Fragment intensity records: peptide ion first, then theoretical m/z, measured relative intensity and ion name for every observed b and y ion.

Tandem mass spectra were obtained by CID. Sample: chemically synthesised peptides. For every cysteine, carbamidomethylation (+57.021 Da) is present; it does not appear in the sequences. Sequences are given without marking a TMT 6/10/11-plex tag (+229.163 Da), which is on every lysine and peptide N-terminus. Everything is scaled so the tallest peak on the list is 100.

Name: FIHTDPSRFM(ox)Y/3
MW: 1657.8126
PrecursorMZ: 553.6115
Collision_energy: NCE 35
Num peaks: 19
182.081 1 y1
314.194 25 b3++
364.718 13 b4++
377.239 11 b1
408.689 27 y6++
422.232 100 b5++
470.758 1 b6++
490.323 23 b2
516.726 4 y8++
585.256 1 y9++
592.325 1 b8++
627.382 14 b3
665.859 2 b9++
719.318 2 y5
739.377 5 b10++
816.371 78 y6
843.456 3 b5
931.398 8 y7
1032.446 4 y8

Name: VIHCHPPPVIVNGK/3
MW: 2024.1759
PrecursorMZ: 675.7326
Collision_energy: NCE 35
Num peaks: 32
329.239 3 b1
370.210 1 b4++
376.276 5 y1
429.784 2 y6++
433.297 7 y2
438.739 15 b5++
442.323 5 b2
478.311 7 y7++
487.266 6 b6++
526.837 32 y8++
535.792 2 b7++
547.340 10 y3
575.363 100 y9++
579.382 8 b3
584.318 2 b8++
633.853 14 b9++
643.893 34 y10++
646.409 15 y4
690.395 8 b10++
723.908 3 y11++
739.412 14 b4
759.493 9 y5
792.438 2 y12++
796.950 8 b12++
825.461 2 b13++
848.980 10 y13++
858.561 2 y6
876.471 73 b5
955.614 12 y7
973.524 2 b6
1052.667 12 y8
1149.719 7 y9

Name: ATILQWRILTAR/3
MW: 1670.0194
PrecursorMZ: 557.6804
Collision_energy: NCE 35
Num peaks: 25
175.119 20 y1
230.648 16 y4++
246.156 4 y2
287.190 1 y5++
301.207 11 b1
347.204 20 y3
365.240 3 y6++
402.255 19 b2
458.280 13 y7++
460.288 40 y4
515.339 81 b3
522.309 13 y8++
549.835 24 b7++
573.372 59 y5
578.851 7 y9++
606.377 26 b8++
628.423 57 b4
635.393 9 y10++
662.919 59 b9++
685.917 24 y11++
713.443 100 b10++
729.473 3 y6
748.961 77 b11++
756.482 80 b5
942.561 4 b6